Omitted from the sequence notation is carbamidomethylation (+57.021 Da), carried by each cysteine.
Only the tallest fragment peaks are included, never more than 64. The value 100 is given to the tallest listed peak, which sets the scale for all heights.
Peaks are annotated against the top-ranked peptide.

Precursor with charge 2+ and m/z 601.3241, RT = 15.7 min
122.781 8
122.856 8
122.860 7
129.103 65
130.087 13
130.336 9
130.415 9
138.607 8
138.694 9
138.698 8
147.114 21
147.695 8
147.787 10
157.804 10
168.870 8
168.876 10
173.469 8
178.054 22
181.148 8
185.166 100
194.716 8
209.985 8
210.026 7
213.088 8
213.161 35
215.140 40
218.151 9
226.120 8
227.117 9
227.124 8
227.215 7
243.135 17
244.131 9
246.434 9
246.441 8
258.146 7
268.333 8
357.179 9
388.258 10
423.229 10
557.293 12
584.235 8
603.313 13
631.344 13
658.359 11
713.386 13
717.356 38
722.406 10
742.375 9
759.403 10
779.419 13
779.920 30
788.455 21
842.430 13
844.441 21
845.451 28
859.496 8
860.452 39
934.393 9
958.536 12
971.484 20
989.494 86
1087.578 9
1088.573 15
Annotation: y1-H2O+ = 129.10; y1-NH3+ = 130.09; y1+ = 147.11; a2+ = 185.17; b2+ = 213.16; y2-NH3+ = 258.15; int. NEL = 357.18; y3+ = 388.26; y5+ = 631.34; y6-NH3+ = 742.38; y6+ = 759.40; y7+ = 860.45; y8-H2O+ = 971.48; y8+ = 989.49; y9+ = 1088.57
Likeliest peptide: LVETQNELQK
Conf.: very strong
Modifications: none
Elemental formula: C51H88N14O19
Bonds covered: 7 of 9
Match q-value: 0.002
Source protein: Protein translocase subunit SecE (secE, Q1Q134)
Residues: 100-109
Precursor neutral mass: 1200.634 Da
Peptide ends: one end was not made by the enzyme

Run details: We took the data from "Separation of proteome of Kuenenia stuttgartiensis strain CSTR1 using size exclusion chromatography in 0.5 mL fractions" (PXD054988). The specimen is from Candidatus Kuenenia stuttgartensis. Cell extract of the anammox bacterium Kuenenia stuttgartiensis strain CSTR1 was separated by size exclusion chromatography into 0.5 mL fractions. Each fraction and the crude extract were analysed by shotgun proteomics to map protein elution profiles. Conditions of this sample: run type: fraction series; strain: CSTR1; material: cell extract; extract: size exclusion fraction F4 (0.5 mL); fraction: F4. Peptides were generated by digestion with trypsin. Acquired on Orbitrap Fusion with HCD.